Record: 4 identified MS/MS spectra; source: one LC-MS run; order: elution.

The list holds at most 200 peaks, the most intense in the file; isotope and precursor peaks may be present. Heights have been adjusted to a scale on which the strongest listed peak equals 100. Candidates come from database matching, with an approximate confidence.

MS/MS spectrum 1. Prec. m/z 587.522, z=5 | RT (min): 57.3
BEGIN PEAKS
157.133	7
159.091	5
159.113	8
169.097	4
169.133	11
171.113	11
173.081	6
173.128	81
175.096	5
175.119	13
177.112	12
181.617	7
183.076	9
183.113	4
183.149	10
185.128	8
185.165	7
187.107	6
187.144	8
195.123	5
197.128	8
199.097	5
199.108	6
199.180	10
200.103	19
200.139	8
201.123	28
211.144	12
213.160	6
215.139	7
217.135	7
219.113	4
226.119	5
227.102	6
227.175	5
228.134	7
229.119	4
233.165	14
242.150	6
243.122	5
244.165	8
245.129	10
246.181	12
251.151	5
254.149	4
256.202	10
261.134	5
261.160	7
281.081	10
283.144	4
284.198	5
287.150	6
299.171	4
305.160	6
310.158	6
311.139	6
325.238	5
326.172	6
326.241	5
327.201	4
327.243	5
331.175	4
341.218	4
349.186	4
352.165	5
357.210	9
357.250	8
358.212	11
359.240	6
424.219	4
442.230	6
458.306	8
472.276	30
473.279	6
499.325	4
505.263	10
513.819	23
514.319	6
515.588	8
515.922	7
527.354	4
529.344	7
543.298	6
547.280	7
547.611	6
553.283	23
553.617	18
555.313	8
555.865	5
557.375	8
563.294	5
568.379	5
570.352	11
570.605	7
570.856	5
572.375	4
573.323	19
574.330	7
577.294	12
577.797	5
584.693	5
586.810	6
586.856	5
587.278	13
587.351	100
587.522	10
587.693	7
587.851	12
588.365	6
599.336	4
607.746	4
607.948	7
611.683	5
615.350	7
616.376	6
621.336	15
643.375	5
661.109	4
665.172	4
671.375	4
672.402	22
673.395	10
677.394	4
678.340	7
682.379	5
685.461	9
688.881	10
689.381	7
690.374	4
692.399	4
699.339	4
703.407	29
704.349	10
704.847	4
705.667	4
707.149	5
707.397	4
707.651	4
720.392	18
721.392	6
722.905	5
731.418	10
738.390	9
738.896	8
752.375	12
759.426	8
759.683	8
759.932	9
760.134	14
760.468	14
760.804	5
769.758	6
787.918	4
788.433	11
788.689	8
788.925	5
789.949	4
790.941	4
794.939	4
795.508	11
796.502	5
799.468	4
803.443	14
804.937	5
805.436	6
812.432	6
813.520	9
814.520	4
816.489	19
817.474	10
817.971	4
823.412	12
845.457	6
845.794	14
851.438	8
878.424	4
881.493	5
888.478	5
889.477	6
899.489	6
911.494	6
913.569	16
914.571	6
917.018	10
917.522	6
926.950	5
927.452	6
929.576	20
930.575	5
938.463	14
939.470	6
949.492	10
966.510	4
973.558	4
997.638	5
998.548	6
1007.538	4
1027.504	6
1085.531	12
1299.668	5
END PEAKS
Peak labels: [(246.181, "y2 +VK"), (472.276, "y4 +PE"), (573.323, "y5 +T"), (720.392, "y6 +F"), (851.438, "y7 +M"), (938.463, "y8 +S"), (1085.531, "y9 +F"), (1299.668, "y11 +TL"), (845.457, "y23^3"), (201.123, "b2 +TV"), (357.210, "y3-18"), (555.313, "y5-18"), (183.113, "b2-18"), (254.149, "b3-18"), (173.128, "a2"), (244.165, "a3"), (587.522, "precursor^5"), (299.171, "int. VAQ"), (326.172, "int. PEV"), (473.279, "y4 13C"), (574.330, "y5 13C"), (721.392, "y6 13C"), (845.794, "y23^3 13C"), (939.470, "y8 13C")]
Sequences that fit: {"TVAQLDVSHAKLVSGKTLFSMFTPEVK": "90%"}
Mods: none; Chemical formula: C133H217N33O39S; Monoisotopic mass: 2932.5732 Da; Matched intensity: 19%; Protein match: Isochorismatase domain-containing protein 1 (Dmel\CG3663, Q9W127)

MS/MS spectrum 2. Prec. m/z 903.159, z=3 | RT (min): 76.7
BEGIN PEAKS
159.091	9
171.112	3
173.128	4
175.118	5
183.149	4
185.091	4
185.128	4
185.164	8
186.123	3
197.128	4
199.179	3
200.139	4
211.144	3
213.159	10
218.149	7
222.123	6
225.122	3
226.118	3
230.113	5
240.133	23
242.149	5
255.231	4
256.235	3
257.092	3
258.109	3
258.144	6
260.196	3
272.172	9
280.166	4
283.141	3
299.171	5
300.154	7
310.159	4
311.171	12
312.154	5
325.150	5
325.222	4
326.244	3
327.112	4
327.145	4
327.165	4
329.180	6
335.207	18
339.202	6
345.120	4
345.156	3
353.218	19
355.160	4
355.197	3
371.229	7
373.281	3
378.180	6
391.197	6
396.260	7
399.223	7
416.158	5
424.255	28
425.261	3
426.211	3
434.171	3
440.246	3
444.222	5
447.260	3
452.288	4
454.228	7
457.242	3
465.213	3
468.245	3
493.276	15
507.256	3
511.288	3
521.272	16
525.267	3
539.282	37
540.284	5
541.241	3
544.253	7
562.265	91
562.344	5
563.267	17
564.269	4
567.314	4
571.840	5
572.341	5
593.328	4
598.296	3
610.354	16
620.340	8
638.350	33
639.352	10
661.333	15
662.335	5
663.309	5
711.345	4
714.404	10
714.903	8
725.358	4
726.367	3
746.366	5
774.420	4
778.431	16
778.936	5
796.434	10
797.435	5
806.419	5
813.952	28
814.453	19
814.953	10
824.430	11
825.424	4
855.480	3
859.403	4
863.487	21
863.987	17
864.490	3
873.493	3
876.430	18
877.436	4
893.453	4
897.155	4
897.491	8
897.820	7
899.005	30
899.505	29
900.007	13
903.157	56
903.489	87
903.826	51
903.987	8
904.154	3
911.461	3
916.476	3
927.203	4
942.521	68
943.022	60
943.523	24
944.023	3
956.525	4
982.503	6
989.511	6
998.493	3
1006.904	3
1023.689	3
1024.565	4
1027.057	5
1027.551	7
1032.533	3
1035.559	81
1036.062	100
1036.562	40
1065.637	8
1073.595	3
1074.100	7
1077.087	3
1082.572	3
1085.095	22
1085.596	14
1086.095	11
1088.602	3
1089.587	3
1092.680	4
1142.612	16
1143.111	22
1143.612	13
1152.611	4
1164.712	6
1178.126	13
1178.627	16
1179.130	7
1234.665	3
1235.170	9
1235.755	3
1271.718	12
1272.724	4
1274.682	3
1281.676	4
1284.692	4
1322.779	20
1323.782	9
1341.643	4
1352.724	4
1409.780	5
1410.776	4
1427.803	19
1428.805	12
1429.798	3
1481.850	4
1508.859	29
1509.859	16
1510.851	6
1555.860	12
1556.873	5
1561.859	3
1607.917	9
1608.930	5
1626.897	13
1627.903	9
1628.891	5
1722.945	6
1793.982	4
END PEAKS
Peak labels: [(218.149, "y2 +AK"), (378.180, "y3 +C(cam)"), (465.213, "y4 +S"), (562.265, "y5 +P"), (661.333, "y6 +V"), (774.420, "y7 +L"), (571.840, "y10^2 +VRI"), (1271.718, "y11 +E"), (1427.803, "y13 +GV"), (714.404, "y13^2"), (1555.860, "y14 +Q"), (778.431, "y14^2"), (1626.897, "y15 +A"), (813.952, "y15^2"), (863.487, "y16^2 +V"), (899.005, "y17^2 +A"), (942.521, "y18^2 +S"), (1035.559, "y19^2 +W"), (1085.095, "y20^2 +V"), (1142.612, "y21^2 +D"), (1178.126, "y22^2 +A"), (1234.665, "y23^2 +L"), (240.133, "b2 +(pyro)-QK"), (353.218, "b3 +L"), (424.255, "b4 +A"), (539.282, "b5 +D"), (638.350, "b6 +V"), (824.430, "b7 +W"), (911.461, "b8 +S"), (982.503, "b9 +A"), (1152.611, "b11 +VA"), (1073.595, "b20^2"), (200.139, "y2-18"), (544.253, "y5-18"), (1409.780, "y13-18"), (1027.057, "y19-17^2"), (222.123, "b2-18"), (335.207, "b3-18"), (521.272, "b5-18"), (620.340, "b6-18"), (806.419, "b7-18"), (893.453, "b8-18"), (325.222, "a3"), (396.260, "a4"), (511.288, "a5"), (610.354, "a6"), (796.434, "a7"), (897.155, "precursor-18^3"), (903.157, "precursor^3"), (171.112, "int. AV"), (185.091, "int. PS"), (185.128, "int. LA"), (185.164, "int. LV-28"), (197.128, "int. VP"), (213.159, "int. LV"), (242.149, "int. AVA"), (258.144, "int. SAV"), (299.171, "int. VAQ"), (300.154, "int. LAD"), (326.244, "int. ILV"), (327.112, "int. PSC(cam)-18"), (327.145, "int. WSA-18"), (329.180, "int. SAVA"), (345.120, "int. PSC(cam)"), (345.156, "int. WSA"), (399.223, "int. LADV"), (416.158, "int. PSC(cam)A"), (444.222, "int. VWSA"), (159.091, "imm W"), (425.261, "b4 13C"), (540.284, "b5 13C"), (563.267, "y5 13C"), (564.269, "y5 13C2"), (572.341, "y10^2 13C"), (639.352, "b6 13C"), (662.335, "y6 13C"), (714.903, "y13^2 13C"), (778.936, "y14^2 13C"), (797.435, "a7 13C"), (814.453, "y15^2 13C"), (814.953, "y15^2 13C2"), (863.987, "y16^2 13C"), (864.490, "y16^2 13C2"), (897.491, "precursor-18^3 13C"), (897.820, "precursor-18^3 13C2"), (899.505, "y17^2 13C"), (900.007, "y17^2 13C2"), (903.489, "precursor^3 13C"), (903.826, "precursor^3 13C2"), (904.154, "precursor^3 13C3"), (943.022, "y18^2 13C"), (943.523, "y18^2 13C2"), (944.023, "y18^2 13C3"), (1027.551, "y19-17^2 13C"), (1036.062, "y19^2 13C"), (1036.562, "y19^2 13C2"), (1074.100, "b20^2 13C"), (1085.596, "y20^2 13C"), (1086.095, "y20^2 13C2"), (1143.111, "y21^2 13C"), (1143.612, "y21^2 13C2"), (1178.627, "y22^2 13C"), (1179.130, "y22^2 13C2"), (1235.170, "y23^2 13C"), (1272.724, "y11 13C"), (1410.776, "y13-18 13C"), (1428.805, "y13 13C"), (1429.798, "y13 13C2"), (1556.873, "y14 13C"), (1627.903, "y15 13C")]
Sequences that fit: {"(pyro)-QKLADVWSAVAQGVEVRILVPSC(cam)AK": "99%"}
Mods: cyclisation to pyroglutamate on the N-terminus and carbamidomethylation on C23; Chemical formula: C121H199N33O35S; Monoisotopic mass: 2706.4527 Da; Matched intensity: 78%; Protein match: HEAT repeat-containing protein 1 homolog (Heatr1, Q9VM75)

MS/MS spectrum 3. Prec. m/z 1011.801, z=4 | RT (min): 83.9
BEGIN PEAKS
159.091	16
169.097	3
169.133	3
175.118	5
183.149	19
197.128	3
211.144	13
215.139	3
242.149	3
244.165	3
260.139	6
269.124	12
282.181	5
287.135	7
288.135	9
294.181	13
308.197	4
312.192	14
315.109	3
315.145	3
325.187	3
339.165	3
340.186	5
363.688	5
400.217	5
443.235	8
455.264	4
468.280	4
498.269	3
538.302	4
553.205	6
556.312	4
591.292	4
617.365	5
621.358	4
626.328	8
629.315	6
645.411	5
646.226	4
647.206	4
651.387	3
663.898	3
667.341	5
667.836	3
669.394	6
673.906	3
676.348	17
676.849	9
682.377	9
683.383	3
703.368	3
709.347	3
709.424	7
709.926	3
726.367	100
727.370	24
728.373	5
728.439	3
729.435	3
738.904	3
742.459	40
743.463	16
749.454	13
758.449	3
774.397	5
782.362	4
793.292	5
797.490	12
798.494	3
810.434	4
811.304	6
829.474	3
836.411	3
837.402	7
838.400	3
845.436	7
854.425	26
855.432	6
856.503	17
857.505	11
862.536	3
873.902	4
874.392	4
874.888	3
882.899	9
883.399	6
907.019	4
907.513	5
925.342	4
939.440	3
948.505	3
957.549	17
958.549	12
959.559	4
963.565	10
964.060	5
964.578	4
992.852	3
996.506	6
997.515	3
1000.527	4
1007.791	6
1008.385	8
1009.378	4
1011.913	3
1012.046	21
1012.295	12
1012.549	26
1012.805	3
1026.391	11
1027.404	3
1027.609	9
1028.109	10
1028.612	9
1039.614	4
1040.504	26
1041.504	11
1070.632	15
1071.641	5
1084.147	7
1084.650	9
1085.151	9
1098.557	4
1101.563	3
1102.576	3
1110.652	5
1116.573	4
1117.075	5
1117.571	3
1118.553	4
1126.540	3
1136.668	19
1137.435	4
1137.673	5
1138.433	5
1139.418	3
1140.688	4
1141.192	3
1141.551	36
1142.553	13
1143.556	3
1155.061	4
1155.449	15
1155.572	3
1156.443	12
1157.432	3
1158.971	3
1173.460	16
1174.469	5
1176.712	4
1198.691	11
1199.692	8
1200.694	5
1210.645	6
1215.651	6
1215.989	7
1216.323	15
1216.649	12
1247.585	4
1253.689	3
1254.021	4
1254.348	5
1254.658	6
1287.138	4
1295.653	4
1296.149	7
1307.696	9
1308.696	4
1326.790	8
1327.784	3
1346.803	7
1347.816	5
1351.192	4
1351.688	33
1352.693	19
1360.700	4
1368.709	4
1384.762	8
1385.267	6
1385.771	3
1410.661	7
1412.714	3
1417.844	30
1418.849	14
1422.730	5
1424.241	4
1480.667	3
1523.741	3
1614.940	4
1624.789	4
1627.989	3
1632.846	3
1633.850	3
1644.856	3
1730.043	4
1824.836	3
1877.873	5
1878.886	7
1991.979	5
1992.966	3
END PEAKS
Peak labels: [(175.118, "y1 +R"), (645.411, "y5"), (742.459, "y6 +P"), (856.503, "y7 +N"), (957.549, "y8 +T"), (1070.632, "y9 +L"), (1198.691, "y10 +Q"), (1326.790, "y11 +K"), (663.898, "y11^2"), (907.019, "y16^2"), (963.565, "y17^2 +I"), (1027.609, "y18^2 +K"), (1084.147, "y19^2 +I"), (1140.688, "y20^2 +I"), (1215.651, "y32^3"), (287.135, "b3 +GTQ"), (400.217, "b4 +L"), (882.899, "b16^2"), (1877.873, "b17 +I"), (939.440, "b17^2"), (1116.573, "b20^2 +IKI"), (1101.563, "b30^3"), (269.124, "b3-18"), (873.902, "b16-18^2"), (874.392, "b16-17^2"), (1351.192, "b25-17^2"), (308.197, "int. PPL"), (743.463, "y6 13C"), (857.505, "y7 13C"), (874.888, "b16-17^2 13C"), (883.399, "b16^2 13C"), (907.513, "y16^2 13C"), (958.549, "y8 13C"), (959.559, "y8 13C2"), (964.060, "y17^2 13C"), (1028.109, "y18^2 13C"), (1028.612, "y18^2 13C2"), (1071.641, "y9 13C"), (1084.650, "y19^2 13C"), (1085.151, "y19^2 13C2"), (1117.075, "b20^2 13C"), (1117.571, "b20^2 13C2"), (1141.192, "y20^2 13C"), (1199.692, "y10 13C"), (1200.694, "y10 13C2"), (1215.989, "y32^3 13C"), (1216.323, "y32^3 13C2"), (1216.649, "y32^3 13C3"), (1327.784, "y11 13C"), (1878.886, "b17 13C")]
Sequences that fit: {"GTQLGNENSRVYNEMAIIKIAQSTVKQLTNPPLIFR": "90%"}
Mods: none; Chemical formula: C178H295N51O54S; Monoisotopic mass: 4043.1626 Da; Matched intensity: 26%
Apparently also in the isolation window: QKSSDEVLLIGAGITLYEC(cam)LAAADQLEK/3 at m/z 1012.53, with y7 774.397, y8 845.436, b9 1000.527, y10 1118.553, y11 1247.585, y12 1410.661, y13 1523.741, y14 1624.789

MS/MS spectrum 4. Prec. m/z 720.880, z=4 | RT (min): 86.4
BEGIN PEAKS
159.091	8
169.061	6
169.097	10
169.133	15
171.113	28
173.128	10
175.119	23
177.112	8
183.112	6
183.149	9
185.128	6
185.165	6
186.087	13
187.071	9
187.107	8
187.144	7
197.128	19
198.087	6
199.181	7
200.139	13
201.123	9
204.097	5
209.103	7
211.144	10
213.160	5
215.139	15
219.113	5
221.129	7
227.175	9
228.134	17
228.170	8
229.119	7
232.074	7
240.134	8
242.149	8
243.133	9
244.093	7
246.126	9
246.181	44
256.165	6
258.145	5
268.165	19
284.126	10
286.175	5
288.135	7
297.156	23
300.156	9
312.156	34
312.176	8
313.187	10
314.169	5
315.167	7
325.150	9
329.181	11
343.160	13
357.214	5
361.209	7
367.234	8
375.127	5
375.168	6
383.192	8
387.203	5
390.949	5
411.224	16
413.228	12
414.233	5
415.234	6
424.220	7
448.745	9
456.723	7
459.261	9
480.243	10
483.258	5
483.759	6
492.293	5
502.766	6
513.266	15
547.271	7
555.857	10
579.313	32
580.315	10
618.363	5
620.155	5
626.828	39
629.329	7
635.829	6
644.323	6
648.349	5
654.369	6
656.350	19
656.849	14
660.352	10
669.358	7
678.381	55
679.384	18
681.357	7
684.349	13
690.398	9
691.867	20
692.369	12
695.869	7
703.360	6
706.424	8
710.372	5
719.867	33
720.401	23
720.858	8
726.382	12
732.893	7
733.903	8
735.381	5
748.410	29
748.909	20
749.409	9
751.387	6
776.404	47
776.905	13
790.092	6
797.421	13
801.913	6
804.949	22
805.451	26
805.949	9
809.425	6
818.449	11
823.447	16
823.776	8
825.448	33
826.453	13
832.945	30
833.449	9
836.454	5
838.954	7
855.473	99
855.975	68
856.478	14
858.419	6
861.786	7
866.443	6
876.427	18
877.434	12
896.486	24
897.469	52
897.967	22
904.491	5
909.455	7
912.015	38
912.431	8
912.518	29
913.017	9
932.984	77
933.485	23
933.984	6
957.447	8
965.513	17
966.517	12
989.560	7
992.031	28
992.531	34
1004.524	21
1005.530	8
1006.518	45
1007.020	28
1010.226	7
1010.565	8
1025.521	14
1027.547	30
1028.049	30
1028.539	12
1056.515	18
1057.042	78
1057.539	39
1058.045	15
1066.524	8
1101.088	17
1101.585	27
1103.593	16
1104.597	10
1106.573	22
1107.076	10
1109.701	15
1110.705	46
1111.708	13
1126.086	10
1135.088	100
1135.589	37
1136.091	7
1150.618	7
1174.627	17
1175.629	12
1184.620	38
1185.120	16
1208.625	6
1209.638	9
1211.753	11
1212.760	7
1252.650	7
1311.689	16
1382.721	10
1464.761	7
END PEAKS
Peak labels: [(175.119, "y1 +R"), (1252.650, "y10"), (626.828, "y10^2"), (684.349, "y11^2 +D"), (480.243, "y12^3 +A"), (776.404, "y13^2 +I"), (832.945, "y14^2 +I"), (897.469, "y15^2 +E"), (932.984, "y16^2 +A"), (1006.518, "y17^2 +F"), (1057.042, "y18^2 +T"), (1106.573, "y19^2 +V"), (1135.088, "y20^2 +G"), (1184.620, "y21^2 +V"), (171.113, "b2 +AV"), (300.156, "b3 +E"), (513.266, "b6 +GGV"), (669.358, "b8 +VG"), (1126.086, "y20-18^2"), (1311.689, "b14-18"), (240.134, "int. GVT-18"), (244.093, "int. EGG"), (256.165, "int. GVV"), (258.145, "int. GVT"), (313.187, "int. GGVV"), (314.169, "int. AEI"), (343.160, "int. VEGG"), (357.214, "int. VGVT"), (776.905, "y13^2 13C"), (833.449, "y14^2 13C"), (897.967, "y15^2 13C"), (933.485, "y16^2 13C"), (933.984, "y16^2 13C2"), (1007.020, "y17^2 13C"), (1057.539, "y18^2 13C"), (1058.045, "y18^2 13C2"), (1107.076, "y19^2 13C"), (1135.589, "y20^2 13C"), (1136.091, "y20^2 13C2"), (1185.120, "y21^2 13C")]
Sequences that fit: {"AVEGGVVGVTFAEIIADQFARFKQGDR": "99%"}
Mods: none; Chemical formula: C129H202N36O39; Monoisotopic mass: 2879.4930 Da; Matched intensity: 31%; Protein match: Chorion peroxidase (Pxt, Q9VEG6)

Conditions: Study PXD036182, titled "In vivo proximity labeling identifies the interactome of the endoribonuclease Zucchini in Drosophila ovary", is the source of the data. Sample source (organism): Drosophila melanogaster. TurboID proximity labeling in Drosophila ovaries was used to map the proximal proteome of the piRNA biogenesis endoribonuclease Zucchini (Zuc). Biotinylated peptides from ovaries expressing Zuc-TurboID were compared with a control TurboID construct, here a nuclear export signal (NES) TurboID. Sample details: material: ovary; genotype: transgenic Zucchini-TurboID; treatment: bait: Zucchini-TurboID; extract: streptavidin-enriched biotinylated peptides. The proteins underwent trypsin digestion. Data were collected with HCD fragmentation on Orbitrap Eclipse.